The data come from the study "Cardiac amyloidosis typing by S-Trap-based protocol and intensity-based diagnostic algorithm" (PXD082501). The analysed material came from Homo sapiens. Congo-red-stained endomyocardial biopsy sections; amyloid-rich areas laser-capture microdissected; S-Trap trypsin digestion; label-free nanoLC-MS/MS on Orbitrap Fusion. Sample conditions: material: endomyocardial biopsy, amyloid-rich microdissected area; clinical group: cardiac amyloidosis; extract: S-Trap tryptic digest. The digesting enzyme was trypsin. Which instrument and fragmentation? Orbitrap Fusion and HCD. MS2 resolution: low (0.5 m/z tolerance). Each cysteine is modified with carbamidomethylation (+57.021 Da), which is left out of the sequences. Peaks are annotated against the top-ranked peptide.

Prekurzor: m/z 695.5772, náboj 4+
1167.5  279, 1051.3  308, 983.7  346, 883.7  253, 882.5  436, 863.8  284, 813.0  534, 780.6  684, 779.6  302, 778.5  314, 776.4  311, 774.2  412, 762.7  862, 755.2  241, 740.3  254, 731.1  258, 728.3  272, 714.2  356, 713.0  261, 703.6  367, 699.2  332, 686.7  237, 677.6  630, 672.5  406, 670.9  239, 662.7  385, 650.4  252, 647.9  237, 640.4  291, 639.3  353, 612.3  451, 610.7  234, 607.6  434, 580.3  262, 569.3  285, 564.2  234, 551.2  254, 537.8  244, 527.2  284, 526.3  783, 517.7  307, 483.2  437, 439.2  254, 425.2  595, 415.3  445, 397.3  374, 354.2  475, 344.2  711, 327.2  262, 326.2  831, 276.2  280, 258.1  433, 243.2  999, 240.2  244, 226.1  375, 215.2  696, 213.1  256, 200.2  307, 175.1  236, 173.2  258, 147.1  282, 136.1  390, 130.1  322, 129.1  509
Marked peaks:
147.1,y1
276.2,y2
439.2,y3
526.3,y4
639.3,y5
776.4,y6
1051.3,y8
647.9,y10++
762.7,y12++
863.8,y14++
243.2,b2
344.2,b3
129.1,y1-H2O
650.4,b7-H2O
215.2,a2
813.0,y13++ or y21+++
136.1,Imm-Y
527.2,y4 isotope
Best match: LETVPGAQEETTTQQDQM[+15.9949]HLSYEK (0.99)
Modifications: oxidation on M18
Elemental formula: C116H183N31O46S
Error: +5.1 ppm
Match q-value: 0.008
From protein: Titin (TTN, Q8WZ42)
Residues: 577-600
Observed mass: 2778.280 Da